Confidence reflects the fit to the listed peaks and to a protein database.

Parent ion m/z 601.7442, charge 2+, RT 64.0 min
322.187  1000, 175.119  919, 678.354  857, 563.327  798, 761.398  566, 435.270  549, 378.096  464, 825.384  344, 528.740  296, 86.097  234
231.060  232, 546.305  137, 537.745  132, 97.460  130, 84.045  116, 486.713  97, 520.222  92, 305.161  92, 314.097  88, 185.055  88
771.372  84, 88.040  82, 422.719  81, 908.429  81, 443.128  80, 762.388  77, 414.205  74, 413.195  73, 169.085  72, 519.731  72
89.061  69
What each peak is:
175.119: y1 +R
322.187: y2 +F
435.270: y3 +L
563.327: y4 +Q
678.354: y5 +D
825.384: y6 +M(+15.99)
413.195: y6++
486.713: y7++ +M(+15.99)
231.060: b2 +DD
378.096: b3 +M(+15.99)
305.161: y2-NH3
546.305: y4-NH3
908.429: y7-CH4SO
314.097: b3-CH4SO
88.040: a1
84.045: imm. Q-NH3
86.097: imm. L/I
Assignment: DDM(+15.99)M(+15.99)DQLFR
Probability: 0.99
Could also be: none
Molecular formula: C48H75N13O19S2
Error: -0.4 ppm
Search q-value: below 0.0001
Protein: Uncharacterized protein (CHLRE_01g054850v5, A0A2K3E8A6)
Protein's organism: Chlamydomonas reinhardtii

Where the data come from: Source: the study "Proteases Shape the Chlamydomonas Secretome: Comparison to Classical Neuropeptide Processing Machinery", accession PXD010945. The sample is from Chlamydomonas reinhardtii. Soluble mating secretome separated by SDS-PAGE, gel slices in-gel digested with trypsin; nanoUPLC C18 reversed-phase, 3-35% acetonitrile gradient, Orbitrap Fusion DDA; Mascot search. Sample conditions: material: soluble secretome of mating gametes; extract: SDS-PAGE gel slice, tryptic digest. Proteolysis: trypsin. MS/MS acquired on Orbitrap Fusion.